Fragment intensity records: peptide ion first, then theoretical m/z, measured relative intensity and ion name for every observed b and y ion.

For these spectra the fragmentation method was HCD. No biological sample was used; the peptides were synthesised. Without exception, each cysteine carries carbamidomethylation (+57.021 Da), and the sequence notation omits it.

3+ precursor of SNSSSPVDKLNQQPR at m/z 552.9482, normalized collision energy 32
175.1190 2 y1+
202.0822 41 b2+
272.1717 12 y2+
289.1143 8 b3+
400.2303 6 y3+
442.2591 7 y7++
499.7725 13 y8++
508.2564 1 b10++
528.2889 8 y4+
549.3067 9 y9++
597.8331 100 y10++
641.3491 45 y11++
642.3318 26 y5+
684.8651 31 y12++
728.3812 66 y13++
755.4158 20 y6+
785.4026 2 y14++
883.5108 10 y7+
998.5378 14 y8+
1097.6062 4 y9+
1194.6589 3 y10+

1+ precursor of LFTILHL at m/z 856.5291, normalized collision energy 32
261.1598 20 b2+
269.1608 100 y2+
362.2074 52 b3+
382.2449 36 y3+
475.2915 25 b4+
495.3289 4 y4+
588.3755 5 b5+
596.3766 7 y5+
725.4344 21 b6+
743.4450 8 y6+

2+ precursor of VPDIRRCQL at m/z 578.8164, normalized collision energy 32
132.1019 1 y1+
197.1284 2 b2+
312.1554 2 b3+
366.7003 23 y5++
369.2245 1 b6++
423.2423 100 y6++
449.2398 3 b7++
480.7558 12 y7++
513.2691 5 b8++
529.2822 15 y8++
576.2922 3 y4+
960.5043 1 y7+

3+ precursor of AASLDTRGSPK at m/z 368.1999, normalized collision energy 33
143.0815 55 b2+
147.1128 18 y1+
230.1135 5 b3+
244.1656 53 y2+
323.1876 78 y6++
331.1976 4 y3+
380.7010 20 y7++
388.2191 5 y4+
437.2431 26 y8++
480.7591 60 y9++
516.2776 16 y10++
544.3202 5 y5+
645.3679 54 y6+
760.3948 100 y7+
772.3948 1 b8+
873.4789 14 y8+
960.5109 5 y9+

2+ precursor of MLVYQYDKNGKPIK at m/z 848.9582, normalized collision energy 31
147.1128 14 y1+
245.1318 100 b2+
260.1969 5 y2+
344.2002 47 b3+
357.2496 63 y3+
485.3446 4 y4+
507.2636 9 b4+
531.8007 3 y9++
542.3661 6 y5+
595.8300 7 y10++
635.3221 4 b5+
656.4090 9 y6+
677.3617 35 y11++
719.3634 3 b12++
726.8959 25 y12++
775.9054 3 b13++
783.4379 9 y13++
784.5040 16 y7+
798.3855 3 b6+
899.5309 15 y8+
913.4124 4 b7+
1062.5942 34 y9+
1190.6528 21 y10+
1212.5718 3 b10+
1340.6667 15 b11+
1353.7162 32 y11+
1452.7845 9 y12+